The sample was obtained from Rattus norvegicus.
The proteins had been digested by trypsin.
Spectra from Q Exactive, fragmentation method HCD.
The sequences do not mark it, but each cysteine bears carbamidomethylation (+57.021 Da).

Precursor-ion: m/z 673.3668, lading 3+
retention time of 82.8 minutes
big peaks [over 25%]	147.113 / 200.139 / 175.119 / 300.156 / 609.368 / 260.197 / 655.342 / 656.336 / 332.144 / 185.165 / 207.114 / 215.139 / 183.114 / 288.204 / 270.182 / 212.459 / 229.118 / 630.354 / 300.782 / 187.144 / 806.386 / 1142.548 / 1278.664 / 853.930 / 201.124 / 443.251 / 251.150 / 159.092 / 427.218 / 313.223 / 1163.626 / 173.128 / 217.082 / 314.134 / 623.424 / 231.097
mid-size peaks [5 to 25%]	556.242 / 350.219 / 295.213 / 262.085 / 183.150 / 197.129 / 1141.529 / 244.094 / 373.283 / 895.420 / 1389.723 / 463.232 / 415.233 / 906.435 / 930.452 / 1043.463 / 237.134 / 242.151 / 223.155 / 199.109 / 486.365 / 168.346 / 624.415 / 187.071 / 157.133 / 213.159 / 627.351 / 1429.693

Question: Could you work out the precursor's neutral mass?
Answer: Result 2017.079 Da; calc: (m/z − 1.00728) × 3.

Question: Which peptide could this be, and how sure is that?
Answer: AKLDALQDTGMNHHLLLK, probability 99%

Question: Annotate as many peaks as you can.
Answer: 147.11 = y1; 260.20 = y2; 373.28 = y3; 187.14 = y3²⁺; 486.37 = y4; 623.42 = y5; 1163.63 = y10; 1278.66 = y11; 200.14 = b2; 313.22 = b3; 183.11 = b2-NH3; 295.21 = b3-H2O; 300.16 = int LDA

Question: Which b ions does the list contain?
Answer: b2 and b3.

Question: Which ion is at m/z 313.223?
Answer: The ion b3 gives the peak at m/z 313.223; it corresponds to the first 3 residues (AKL), charge 1+.